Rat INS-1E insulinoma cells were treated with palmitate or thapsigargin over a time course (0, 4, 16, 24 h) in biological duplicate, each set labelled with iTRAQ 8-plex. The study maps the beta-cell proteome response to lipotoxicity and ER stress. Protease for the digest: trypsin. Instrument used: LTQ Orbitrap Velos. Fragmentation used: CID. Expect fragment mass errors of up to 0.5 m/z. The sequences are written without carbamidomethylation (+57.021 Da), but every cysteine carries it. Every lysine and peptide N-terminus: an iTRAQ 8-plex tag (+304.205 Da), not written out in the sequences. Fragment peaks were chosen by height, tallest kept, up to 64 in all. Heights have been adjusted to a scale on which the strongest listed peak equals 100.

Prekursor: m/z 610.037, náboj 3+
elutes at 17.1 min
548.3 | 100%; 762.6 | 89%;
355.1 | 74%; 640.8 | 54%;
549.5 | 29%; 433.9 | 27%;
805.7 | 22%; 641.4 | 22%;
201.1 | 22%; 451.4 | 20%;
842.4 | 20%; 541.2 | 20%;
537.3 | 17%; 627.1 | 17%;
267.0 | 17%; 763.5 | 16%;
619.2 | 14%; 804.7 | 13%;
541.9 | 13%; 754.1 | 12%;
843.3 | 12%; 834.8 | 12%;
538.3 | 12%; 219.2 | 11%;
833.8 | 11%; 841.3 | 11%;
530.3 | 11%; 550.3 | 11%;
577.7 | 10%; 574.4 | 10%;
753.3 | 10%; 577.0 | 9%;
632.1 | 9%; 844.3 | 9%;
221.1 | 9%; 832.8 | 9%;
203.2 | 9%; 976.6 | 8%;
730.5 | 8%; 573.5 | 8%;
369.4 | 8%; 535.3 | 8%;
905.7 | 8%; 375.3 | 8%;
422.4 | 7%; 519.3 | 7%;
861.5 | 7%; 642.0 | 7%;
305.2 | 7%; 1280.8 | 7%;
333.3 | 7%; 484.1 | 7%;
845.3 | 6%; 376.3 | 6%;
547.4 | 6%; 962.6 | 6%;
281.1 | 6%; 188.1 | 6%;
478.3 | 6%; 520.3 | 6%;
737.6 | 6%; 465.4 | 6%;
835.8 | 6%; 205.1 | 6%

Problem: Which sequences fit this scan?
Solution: KETNQAPK
Probability correct: 0.99

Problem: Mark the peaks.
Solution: 548.3 y2+; 640.8 b6++; 549.5 y2+ isotope; 433.9 b2++; 451.4 y1+; 541.2 b4++; 537.3 y7-H2O++; 619.2 y3+; 530.3 y2-H2O+; 632.1 b6-H2O++; 369.4 b1++; 861.5 y5+; 1280.8 b6+; 962.6 y6+; 737.6 b1+

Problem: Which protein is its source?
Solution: Leucine-rich repeat-containing protein 59 (Lrrc59, Q5RJR8, Rattus norvegicus), residues 219 to 226.